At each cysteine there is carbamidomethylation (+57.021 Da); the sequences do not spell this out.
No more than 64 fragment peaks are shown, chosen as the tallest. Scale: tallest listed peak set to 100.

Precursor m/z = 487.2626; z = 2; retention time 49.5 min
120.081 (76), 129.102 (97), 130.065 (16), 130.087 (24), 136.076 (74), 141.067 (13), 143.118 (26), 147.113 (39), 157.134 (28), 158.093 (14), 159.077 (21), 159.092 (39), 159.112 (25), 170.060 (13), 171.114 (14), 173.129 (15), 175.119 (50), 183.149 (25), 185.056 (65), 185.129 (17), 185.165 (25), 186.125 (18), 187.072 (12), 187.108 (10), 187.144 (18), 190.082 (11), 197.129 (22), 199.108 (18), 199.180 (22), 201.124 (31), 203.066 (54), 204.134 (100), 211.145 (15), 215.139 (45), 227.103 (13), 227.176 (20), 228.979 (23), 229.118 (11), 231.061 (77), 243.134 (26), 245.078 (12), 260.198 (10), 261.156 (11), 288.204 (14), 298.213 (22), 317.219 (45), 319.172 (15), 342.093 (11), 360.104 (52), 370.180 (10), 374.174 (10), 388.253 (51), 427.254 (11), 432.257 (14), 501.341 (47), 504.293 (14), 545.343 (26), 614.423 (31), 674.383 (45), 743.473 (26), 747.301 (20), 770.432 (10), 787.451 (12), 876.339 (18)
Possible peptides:
- DDELLAIGK (near certain)
Mods: none | Calculated mass: 972.5128 Da | Error: -2.2 ppm | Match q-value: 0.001 | Neutral mass: 972.511 Da | Termini: one end was not made by the enzyme | Order taken from the database: none
Fragment matches: 147.113 is y1+, 204.134 is y2+, 317.219 is y3+, 388.253 is y4+, 501.341 is y5+, 614.423 is y6+, 743.473 is y7+, 231.061 is b2+, 360.104 is b3+, 129.102 is y1-H2O+, 130.087 is y1-NH3+, 186.125 is y2-H2O+, 187.108 is y2-NH3+, 342.093 is b3-H2O+, 203.066 is a2+, 298.213 is internal LLA, 427.254 is internal ELLA

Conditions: Sample conditions: organism: Metallosphaera javensis; material: whole cells; treatment: none (host monoculture). Digestion was done with trypsin. Mass spectrometer: Orbitrap Exploris 480. Fragmentation method: HCD.